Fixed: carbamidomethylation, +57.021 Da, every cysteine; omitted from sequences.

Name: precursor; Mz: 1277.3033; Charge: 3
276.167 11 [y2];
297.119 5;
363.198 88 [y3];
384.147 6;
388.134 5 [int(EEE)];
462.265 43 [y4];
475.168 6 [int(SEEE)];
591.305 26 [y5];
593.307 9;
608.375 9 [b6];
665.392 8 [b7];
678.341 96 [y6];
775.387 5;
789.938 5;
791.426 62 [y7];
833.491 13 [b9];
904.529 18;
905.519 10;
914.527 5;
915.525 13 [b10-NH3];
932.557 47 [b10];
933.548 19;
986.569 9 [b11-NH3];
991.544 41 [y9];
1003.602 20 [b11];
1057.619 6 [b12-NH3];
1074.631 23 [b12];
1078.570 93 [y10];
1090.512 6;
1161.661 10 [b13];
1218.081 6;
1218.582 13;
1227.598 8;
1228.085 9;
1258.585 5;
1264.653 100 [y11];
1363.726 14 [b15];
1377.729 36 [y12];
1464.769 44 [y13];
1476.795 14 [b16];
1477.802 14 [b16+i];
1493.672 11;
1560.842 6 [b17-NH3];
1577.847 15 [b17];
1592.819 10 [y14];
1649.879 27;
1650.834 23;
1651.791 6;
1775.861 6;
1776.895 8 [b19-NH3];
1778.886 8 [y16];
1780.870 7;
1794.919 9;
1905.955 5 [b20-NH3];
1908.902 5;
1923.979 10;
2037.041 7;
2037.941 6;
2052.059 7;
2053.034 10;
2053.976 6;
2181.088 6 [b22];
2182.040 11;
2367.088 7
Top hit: LLLGPNGPAVAASSDLTSEEEEGQSLWSSILSEVSTR, 99%
Modified residues: none; Molecular formula: C164H265N43O62; Monoisotopic mass: 3828.8905 Da; Error: -0.6 ppm; Matched intensity: 76%; Bonds covered: 24 of 36; Observed mass: 3828.888 Da; Residues the ladder does not order: L1-N6, P8-A9, S14-D15, S18-E21, S29-I30, T36-R37

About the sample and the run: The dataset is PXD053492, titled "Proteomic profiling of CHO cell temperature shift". The sample under study is from Cricetulus griseus. Experimental condition: strain: CHO-K1 (monoclonal antibody producing); material: cells; medium: SFM-II; treatment: 37 °C (no shift). Proteins were digested with trypsin. Mass spectrometer: Orbitrap Eclipse. Fragmentation method: HCD.